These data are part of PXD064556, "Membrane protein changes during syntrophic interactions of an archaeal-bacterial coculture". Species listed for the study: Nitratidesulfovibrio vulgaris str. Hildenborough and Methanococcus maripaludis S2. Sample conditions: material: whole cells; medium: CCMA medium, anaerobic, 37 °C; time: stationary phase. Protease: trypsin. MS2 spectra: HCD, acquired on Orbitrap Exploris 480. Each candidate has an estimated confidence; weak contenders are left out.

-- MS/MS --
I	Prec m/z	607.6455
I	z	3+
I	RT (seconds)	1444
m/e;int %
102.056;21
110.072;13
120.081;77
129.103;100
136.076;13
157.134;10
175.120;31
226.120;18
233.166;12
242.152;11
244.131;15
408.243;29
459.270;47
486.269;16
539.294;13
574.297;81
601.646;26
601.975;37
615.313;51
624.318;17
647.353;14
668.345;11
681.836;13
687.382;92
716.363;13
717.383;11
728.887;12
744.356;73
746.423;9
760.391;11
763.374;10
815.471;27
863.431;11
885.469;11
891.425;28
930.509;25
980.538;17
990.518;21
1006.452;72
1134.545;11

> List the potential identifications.
RLSEEEFDKLDNGLR
Probability: 99%

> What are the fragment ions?
175.120 is y1 | 459.270 is y4 | 574.297 is y5 | 687.382 is y6 | 815.471 is y7 | 408.243 is y7(2+) | 930.509 is y8 | 539.294 is y9(2+) | 486.269 is b4 | 615.313 is b5 | 744.356 is b6 | 891.425 is b7 | 1006.452 is b8 | 1134.545 is b9 | 624.318 is b10(2+) | 681.836 is b11(2+) | 716.363 is a6 | 863.431 is a7 | 601.646 is prec-H2O(3+) | 601.975 is prec-NH3(3+) | 244.131 is internal-DK | 102.056 is immonium E | 120.081 is immonium F

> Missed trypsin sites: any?
Cleavage was missed after R1 and K9, for a total of 2.

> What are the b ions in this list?
b4, b5, b6, b7, b8, b9, b10 and b11.

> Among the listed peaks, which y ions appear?
y1, y4, y5, y6, y7, y8 and y9.

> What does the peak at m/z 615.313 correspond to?
m/z 615.313 is labelled b5, which refers to the first 5 residues (RLSEE), charge 1+.